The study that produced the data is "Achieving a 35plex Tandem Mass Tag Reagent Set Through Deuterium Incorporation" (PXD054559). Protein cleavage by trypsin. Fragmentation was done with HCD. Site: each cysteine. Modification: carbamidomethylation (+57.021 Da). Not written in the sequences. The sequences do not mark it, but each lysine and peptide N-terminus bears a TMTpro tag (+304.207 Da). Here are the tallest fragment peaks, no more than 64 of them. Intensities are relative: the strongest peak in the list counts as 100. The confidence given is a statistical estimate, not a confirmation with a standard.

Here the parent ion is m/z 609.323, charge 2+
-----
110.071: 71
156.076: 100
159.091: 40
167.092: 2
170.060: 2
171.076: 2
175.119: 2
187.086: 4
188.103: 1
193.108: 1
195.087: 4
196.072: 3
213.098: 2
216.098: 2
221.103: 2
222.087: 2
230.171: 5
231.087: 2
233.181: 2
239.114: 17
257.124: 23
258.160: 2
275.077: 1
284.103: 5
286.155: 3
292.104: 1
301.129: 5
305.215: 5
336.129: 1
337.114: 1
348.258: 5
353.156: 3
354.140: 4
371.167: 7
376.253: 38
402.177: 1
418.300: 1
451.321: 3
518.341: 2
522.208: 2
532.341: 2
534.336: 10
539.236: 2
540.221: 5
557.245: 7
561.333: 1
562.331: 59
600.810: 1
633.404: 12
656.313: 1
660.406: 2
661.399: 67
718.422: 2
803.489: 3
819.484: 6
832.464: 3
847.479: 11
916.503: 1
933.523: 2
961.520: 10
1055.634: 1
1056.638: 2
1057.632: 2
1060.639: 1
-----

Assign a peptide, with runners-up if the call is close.
1. AWVWNTH (0.99)

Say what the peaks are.
110.071 immonium H
156.076 y1
159.091 immonium W
188.103 internal NT-CO
216.098 internal NT
239.114 y2-H2O
257.124 y2
258.160 internal WV-CO
286.155 internal WV
301.129 internal WN
305.215 intact tag
348.258 a1
353.156 y3-H2O
354.140 y3-NH3
371.167 y3
376.253 b1
402.177 internal WNT
534.336 a2
539.236 y4-H2O
540.221 y4-NH3
557.245 y4
562.331 b2
600.810 p-NH3^2
633.404 a3
656.313 y5
661.399 b3
819.484 a4
847.479 b4
933.523 a5
961.520 b5

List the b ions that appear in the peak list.
b1, b2, b3, b4 and b5.

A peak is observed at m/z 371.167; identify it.
m/z 371.167 represents y3, namely the last 3 residues (NTH), charge 1+.

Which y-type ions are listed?
y1, y2, y3, y4 and y5.

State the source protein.
Ran-specific GTPase-activating protein (RANBP1, P43487), residues 119 to 125.